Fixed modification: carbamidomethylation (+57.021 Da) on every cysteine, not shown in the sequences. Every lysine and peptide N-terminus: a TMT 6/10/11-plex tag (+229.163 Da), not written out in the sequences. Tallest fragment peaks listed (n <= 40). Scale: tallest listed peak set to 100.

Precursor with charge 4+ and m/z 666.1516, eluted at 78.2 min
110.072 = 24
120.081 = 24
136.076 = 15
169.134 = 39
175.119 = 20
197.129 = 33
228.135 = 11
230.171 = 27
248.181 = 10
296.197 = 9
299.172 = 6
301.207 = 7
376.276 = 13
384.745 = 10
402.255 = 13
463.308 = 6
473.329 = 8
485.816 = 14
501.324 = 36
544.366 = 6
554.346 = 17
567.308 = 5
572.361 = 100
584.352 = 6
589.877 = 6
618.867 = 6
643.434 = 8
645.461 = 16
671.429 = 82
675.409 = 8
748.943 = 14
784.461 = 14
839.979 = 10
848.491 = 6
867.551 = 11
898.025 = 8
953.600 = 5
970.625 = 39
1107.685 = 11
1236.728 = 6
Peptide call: ATVAVPVVQAFLEHPIDKIR
ID confidence: confident
Precursor mass error: -0.4 ppm
Bonds covered: 15 of 19
Organism: Synechococcus elongatus
Observed mass: 2660.577 Da
Peaks accounted for: [(572.36, "b4"), (671.43, "b5"), (970.63, "y6"), (169.13, "int VP-28"), (501.32, "b3"), (197.13, "int VP"), (230.17, "tag ion"), (120.08, "immonium F"), (110.07, "immonium H"), (175.12, "y1"), (554.35, "y7^2+"), (645.46, "y3"), (784.46, "y11^2+"), (485.82, "y6^2+"), (748.94, "y10^2+"), (402.26, "b2"), (867.55, "b7"), (1107.69, "y7"), (228.14, "int VQ"), (839.98, "y12-17^2+"), (296.20, "int VPV"), (675.41, "y9^2+"), (473.33, "a3"), (643.43, "a5"), (898.03, "y13^2+"), (301.21, "b1"), (1236.73, "y8"), (299.17, "int VQA"), (544.37, "a4"), (848.49, "y12^2+"), (618.87, "y8^2+"), (953.60, "y6-17")]

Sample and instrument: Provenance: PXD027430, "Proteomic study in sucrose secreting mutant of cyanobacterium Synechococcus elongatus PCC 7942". Sample organism: Synechococcus elongatus PCC 7942 = FACHB-805. Experimental condition: strain: PCC 7942. Proteolysis: trypsin. Run on Q Exactive HF.